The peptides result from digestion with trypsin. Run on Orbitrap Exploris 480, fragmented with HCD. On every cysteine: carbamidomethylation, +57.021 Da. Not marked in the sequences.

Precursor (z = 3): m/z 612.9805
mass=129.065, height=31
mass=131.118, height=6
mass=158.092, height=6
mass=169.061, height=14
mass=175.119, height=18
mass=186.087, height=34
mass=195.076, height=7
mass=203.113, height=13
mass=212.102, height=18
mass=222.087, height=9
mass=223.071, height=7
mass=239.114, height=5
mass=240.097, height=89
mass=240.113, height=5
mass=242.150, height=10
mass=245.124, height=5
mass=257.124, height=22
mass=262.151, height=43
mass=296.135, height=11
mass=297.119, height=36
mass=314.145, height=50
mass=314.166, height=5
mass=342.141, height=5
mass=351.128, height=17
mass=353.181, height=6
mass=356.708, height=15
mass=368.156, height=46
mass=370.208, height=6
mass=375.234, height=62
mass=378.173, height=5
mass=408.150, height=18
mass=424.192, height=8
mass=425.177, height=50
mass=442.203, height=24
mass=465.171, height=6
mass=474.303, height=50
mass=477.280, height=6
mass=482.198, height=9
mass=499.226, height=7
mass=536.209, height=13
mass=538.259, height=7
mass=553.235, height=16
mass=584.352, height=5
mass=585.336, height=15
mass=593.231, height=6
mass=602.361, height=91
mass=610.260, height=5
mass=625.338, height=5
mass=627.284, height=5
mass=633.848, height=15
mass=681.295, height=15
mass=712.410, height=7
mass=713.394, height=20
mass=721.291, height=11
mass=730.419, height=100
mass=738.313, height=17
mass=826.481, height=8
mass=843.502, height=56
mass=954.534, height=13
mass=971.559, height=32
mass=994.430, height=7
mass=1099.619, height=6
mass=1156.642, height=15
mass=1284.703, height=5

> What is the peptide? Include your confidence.
  [-17.0265]-QQQGQQGQQLQQVISR, 0.99

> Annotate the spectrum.
y1 175.119; y2 262.151; y3 375.234; y4 474.303; y5 602.361; y6 730.419; y7 843.502; y8 971.559; y9 1099.619; y10 1156.642; y11 1284.703; b2 240.097; b3 368.156; b4 425.177; b5 553.235; b6 681.295; b7 738.313; b9 994.430; y1-NH3 158.092; y2-NH3 245.124; y5-H2O 584.352; y5-NH3 585.336; y6-H2O 712.410; y6-NH3 713.394; y6-H2O²⁺ 356.708; y7-NH3 826.481; y8-NH3 954.534; y8-H2O²⁺ 477.280; y11-H2O²⁺ 633.848; b2-H2O 222.087; b2-NH3 223.071; b3-NH3 351.128; b4-NH3 408.150; b5-NH3 536.209; b7-NH3 721.291; a2 212.102; QG internal 186.087; QL internal 242.150; QQ internal 257.124; QQG internal 314.145; QQL internal 370.208; QQGQ internal 442.203

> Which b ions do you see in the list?
b2, b3, b4, b5, b6, b7 and b9.